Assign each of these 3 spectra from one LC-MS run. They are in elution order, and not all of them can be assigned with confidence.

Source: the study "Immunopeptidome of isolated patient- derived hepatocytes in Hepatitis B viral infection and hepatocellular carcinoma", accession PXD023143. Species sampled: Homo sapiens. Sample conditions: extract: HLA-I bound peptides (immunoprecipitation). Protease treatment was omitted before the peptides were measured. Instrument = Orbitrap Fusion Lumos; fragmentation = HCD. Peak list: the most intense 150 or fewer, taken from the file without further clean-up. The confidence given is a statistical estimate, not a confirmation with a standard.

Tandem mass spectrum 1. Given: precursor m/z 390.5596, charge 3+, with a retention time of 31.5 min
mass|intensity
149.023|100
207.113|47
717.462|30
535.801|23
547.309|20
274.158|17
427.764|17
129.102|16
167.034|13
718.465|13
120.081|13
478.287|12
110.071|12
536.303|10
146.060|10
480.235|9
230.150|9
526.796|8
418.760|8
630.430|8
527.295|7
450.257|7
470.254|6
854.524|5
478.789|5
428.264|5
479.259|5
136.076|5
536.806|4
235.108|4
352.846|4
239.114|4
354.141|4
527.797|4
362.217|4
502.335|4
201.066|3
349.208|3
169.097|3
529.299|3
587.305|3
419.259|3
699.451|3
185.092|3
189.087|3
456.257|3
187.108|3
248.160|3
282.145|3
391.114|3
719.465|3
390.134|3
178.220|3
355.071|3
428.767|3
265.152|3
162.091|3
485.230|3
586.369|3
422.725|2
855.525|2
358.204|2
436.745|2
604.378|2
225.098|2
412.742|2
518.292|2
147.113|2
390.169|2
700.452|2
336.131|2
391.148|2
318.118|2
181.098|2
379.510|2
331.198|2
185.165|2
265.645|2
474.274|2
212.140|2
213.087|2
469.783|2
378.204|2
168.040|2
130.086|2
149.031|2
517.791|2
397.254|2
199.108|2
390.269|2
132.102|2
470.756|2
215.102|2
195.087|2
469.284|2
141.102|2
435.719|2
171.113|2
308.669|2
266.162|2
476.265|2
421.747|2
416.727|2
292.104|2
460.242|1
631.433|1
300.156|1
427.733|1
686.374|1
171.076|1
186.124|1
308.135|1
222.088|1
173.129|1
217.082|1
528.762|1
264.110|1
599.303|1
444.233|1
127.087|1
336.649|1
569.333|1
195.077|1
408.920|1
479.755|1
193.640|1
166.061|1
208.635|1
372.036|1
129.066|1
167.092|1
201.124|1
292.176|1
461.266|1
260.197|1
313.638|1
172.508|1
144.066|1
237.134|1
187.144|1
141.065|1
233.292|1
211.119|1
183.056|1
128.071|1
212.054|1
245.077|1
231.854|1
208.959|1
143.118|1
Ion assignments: 110.071 [Imm-H] | 132.102 [y1] | 187.108 [a2] | 215.102 [b2] | 336.131 [DTH-H2O internal] | 354.141 [DTH internal] | 418.760 [y7-H2O(2+)] | 419.259 [y7-H2O(2+)+i] | 427.764 [y7(2+)] | 428.264 [y7(2+)+i] | 428.767 [y7(2+)+2i] | 469.284 [y8-H2O(2+)] | 469.783 [y8-H2O(2+)+i] | 478.287 [y8(2+)] | 478.789 [y8(2+)+i] | 502.335 [y4] | 526.796 [y9-H2O(2+)] | 527.295 [y9-H2O(2+)+i] | 527.797 [y9-H2O(2+)+2i] | 535.801 [y9(2+)] | 536.303 [y9(2+)+i] | 536.806 [y9(2+)+2i] | 630.430 [y5] | 631.433 [y5+i] | 699.451 [y6-H2O] | 700.452 [y6-H2O+i] | 717.462 [y6] | 718.465 [y6+i] | 719.465 [y6+2i] | 854.524 [y7] | 855.525 [y7+i]
Best candidate: VDTHSKRTLL, near certain, 99%
Mass error: +0.5 ppm
Protein's organism: Homo sapiens

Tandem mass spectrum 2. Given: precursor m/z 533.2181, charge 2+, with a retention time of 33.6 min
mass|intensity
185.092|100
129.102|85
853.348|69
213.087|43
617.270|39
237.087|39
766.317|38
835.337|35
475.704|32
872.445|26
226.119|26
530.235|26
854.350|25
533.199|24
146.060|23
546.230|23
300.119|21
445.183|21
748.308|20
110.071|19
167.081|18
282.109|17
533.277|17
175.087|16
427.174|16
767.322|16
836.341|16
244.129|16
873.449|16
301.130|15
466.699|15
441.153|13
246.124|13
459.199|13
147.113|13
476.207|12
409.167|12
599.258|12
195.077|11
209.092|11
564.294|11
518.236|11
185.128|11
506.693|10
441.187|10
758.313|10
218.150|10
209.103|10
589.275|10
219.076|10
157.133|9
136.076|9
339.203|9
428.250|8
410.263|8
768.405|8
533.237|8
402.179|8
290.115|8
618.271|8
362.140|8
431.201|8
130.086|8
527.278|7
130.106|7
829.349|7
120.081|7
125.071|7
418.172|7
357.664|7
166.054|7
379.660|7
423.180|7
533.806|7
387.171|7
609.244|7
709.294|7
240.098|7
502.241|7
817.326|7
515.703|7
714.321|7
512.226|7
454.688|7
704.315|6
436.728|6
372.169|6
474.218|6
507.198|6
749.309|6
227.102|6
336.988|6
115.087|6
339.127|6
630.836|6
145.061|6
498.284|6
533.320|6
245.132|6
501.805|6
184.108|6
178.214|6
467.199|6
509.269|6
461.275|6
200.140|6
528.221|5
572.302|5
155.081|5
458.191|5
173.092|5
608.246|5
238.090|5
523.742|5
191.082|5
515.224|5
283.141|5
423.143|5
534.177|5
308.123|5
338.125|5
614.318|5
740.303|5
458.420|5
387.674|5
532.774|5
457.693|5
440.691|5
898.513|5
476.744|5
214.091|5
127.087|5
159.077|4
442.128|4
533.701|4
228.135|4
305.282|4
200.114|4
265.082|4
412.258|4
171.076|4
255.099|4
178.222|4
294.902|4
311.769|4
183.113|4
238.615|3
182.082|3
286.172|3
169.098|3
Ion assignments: none
Best candidate: not identified

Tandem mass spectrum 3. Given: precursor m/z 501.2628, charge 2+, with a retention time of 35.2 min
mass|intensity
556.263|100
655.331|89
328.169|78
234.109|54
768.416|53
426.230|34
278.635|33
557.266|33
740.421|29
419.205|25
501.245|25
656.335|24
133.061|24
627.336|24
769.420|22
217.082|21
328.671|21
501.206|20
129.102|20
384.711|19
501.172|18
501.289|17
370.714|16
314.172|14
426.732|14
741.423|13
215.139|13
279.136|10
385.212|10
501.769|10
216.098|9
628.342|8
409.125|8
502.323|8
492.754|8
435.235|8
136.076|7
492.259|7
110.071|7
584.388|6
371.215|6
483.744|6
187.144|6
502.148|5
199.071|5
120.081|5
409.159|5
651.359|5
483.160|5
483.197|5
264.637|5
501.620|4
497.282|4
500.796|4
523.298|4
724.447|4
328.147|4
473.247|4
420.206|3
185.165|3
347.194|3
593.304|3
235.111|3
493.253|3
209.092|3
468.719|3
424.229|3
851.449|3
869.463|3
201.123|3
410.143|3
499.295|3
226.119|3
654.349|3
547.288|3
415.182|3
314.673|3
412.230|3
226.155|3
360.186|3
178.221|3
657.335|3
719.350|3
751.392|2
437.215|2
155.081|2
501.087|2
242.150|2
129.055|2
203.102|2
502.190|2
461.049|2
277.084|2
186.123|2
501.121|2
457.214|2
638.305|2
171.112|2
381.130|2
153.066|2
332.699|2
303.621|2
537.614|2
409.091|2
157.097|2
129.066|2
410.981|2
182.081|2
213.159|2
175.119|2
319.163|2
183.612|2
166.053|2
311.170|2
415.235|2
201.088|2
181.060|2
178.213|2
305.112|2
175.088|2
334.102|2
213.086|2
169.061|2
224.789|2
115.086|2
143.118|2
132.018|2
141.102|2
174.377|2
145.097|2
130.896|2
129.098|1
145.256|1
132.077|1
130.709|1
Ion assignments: 110.071 [Imm-H] | 120.081 [Imm-F] | 133.061 [y1] | 185.165 [VI-CO internal] | 187.144 [IT-CO internal] | 213.159 [VI internal] | 215.139 [IT internal] | 216.098 [y2-H2O] | 217.082 [y2-NH3] | 234.109 [y2] | 235.111 [y2+i] | 278.635 [b4(2+)] | 279.136 [b4(2+)+i] | 319.163 [b5-H2O(2+)] | 328.169 [b5(2+)] | 328.671 [b5(2+)+i] | 347.194 [y3] | 384.711 [b6(2+)] | 385.212 [b6(2+)+i] | 419.205 [b3] | 420.206 [b3+i] | 426.230 [b7-H2O(2+)] | 426.732 [b7-H2O(2+)+i] | 435.235 [b7(2+)] | 492.259 [precursor-H2O(2+)] | 556.263 [b4] | 557.266 [b4+i] | 627.336 [a5] | 628.342 [a5+i] | 638.305 [b5-NH3] | 655.331 [b5] | 656.335 [b5+i] | 657.335 [b5+2i] | 740.421 [a6] | 741.423 [a6+i] | 751.392 [b6-NH3] | 768.416 [b6] | 769.420 [b6+i] | 851.449 [b7-H2O] | 869.463 [b7]
Best candidate: RFDHVITN, very likely, 90%
Mass error: +2.0 ppm
Protein's organism: Homo sapiens